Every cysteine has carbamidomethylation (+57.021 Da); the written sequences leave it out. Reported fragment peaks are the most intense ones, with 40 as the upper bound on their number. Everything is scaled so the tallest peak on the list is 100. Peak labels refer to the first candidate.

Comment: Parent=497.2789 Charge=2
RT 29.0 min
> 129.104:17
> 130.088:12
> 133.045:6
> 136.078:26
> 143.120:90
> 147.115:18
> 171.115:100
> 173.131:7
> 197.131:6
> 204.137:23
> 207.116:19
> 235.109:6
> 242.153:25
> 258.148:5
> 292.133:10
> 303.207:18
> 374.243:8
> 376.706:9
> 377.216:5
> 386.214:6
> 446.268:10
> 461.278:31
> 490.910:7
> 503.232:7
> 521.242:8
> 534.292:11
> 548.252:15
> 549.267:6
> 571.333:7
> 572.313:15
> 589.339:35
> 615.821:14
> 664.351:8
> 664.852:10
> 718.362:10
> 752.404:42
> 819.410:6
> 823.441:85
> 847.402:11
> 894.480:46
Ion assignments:
y1+	147.115
y2+	204.137
y3+	303.207
y4+	374.243
y5+	461.278
y6+	589.339
y7+	752.404
y7++	376.706
y8+	823.441
y9+	894.480
b2+	171.115
b3+	242.153
y1-H2O+	129.104
y1-NH3+	130.088
y6-H2O+	571.333
y6-NH3+	572.313
a2+	143.120
internal AY-CO	207.116
internal AY	235.109
internal SAV	258.148
internal YQ	292.133
immonium Y	136.078
Candidate: VAAYQSAVGK, near certain, 99%
Modified residues: none; Chemical formula: C44H72N12O14; Calculated mass: 992.5291 Da; Precursor mass error: +14.2 ppm; Explained intensity: 81%; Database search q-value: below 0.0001; Neutral mass: 992.543 Da
Probable co-eluting peptide: FREDLGEK/2 at m/z 497.26, with y4+ 446.268, b4+ 548.252, b6+ 718.362, b7+ 847.402

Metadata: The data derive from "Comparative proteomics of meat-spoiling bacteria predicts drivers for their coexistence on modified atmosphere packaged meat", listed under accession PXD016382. Experimental condition: material: bacterial cells; medium: meat simulation medium; time: exponential growth phase. Digestion of the proteins employed trypsin. The fragmentation method was HCD, and the measurements were made on Q Exactive HF-X.